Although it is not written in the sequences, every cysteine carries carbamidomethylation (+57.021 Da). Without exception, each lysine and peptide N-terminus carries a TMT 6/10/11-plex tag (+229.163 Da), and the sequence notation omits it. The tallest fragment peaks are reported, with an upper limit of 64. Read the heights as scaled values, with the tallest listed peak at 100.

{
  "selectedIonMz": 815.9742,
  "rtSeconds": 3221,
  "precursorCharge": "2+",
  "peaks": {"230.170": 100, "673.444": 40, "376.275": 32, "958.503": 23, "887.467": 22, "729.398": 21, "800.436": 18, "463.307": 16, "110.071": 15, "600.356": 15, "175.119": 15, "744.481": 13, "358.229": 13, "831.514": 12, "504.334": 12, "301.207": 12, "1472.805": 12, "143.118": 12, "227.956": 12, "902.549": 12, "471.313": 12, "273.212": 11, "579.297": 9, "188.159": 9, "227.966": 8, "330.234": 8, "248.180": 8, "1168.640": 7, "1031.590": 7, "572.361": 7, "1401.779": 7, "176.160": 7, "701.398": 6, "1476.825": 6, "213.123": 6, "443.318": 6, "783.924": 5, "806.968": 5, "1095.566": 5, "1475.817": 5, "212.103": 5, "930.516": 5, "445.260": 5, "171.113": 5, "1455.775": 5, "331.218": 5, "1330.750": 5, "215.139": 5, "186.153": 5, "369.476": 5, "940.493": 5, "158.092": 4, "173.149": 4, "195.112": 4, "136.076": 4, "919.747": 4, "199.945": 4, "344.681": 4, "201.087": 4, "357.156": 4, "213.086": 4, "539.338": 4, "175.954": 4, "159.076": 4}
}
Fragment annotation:
143.118: internal GL-CO
159.076: internal AS
171.113: internal GL
201.087: internal EA
230.170: cleaved tag
273.212: a1
301.207: b1
330.234: a2
358.229: b2
376.275: y1
443.318: a3
463.307: y2
471.313: b3
572.361: a4
600.356: b4
673.444: y4
701.398: a5
729.398: b5
744.481: y5
800.436: b6
806.968: prec-H2O²⁺
831.514: y6
887.467: b7
902.549: y7
930.516: a8
940.493: b8-H2O
958.503: b8
1031.590: y8
1168.640: b10
1330.750: y11
Interpretation: AGLEEASAPISK
Chance of being right: 99%
Precursor error: -0.3 ppm
Intensity explained: 68%
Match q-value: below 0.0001
Organism: Drosophila melanogaster
Stretches of unproven order: P9-I10

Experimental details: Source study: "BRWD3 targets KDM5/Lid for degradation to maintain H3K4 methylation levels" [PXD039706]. In terms of species, the sample is from Drosophila melanogaster. The sample: material: embryos; time: 18-24 h after egg laying; extract: anti-HA immunoprecipitation; mixed conditions: BRWD3-HA IP and Oregon-R control IP, 3 replicates each. Digestion enzyme: trypsin. Peptides were fragmented with HCD and the spectra were recorded on Orbitrap Fusion.